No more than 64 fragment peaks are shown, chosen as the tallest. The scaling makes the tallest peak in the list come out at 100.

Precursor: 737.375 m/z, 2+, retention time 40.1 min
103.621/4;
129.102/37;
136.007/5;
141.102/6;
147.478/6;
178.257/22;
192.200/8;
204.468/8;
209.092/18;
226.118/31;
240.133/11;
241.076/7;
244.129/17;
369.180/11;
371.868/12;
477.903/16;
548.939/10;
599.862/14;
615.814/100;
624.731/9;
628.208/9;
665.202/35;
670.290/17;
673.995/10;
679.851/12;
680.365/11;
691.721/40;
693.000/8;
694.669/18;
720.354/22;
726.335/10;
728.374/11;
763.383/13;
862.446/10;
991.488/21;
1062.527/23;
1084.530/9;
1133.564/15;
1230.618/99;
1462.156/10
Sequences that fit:
#1 DKPAAEVEETKEK: firm, 99%
Modifications: none | Formula: C62H104N16O25 | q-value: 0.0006
Explained peaks:
  763.383 y6+
  862.446 y7+
  991.488 y8+
  1062.527 y9+
  1133.564 y10+
  1230.618 y11+
  615.814 y11++
  679.851 y12++
  244.129 b2+
  129.102 y1-H2O+
  226.118 b2-H2O+
  728.374 parent-H2O++
  240.133 internal PAA

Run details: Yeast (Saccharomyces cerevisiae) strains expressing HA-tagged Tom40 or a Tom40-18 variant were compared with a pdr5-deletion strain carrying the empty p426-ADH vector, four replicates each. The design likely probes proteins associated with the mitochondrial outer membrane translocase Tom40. Recorded for this sample: organism: Saccharomyces cerevisiae. Proteolysis: trypsin. Which fragmentation method? HCD.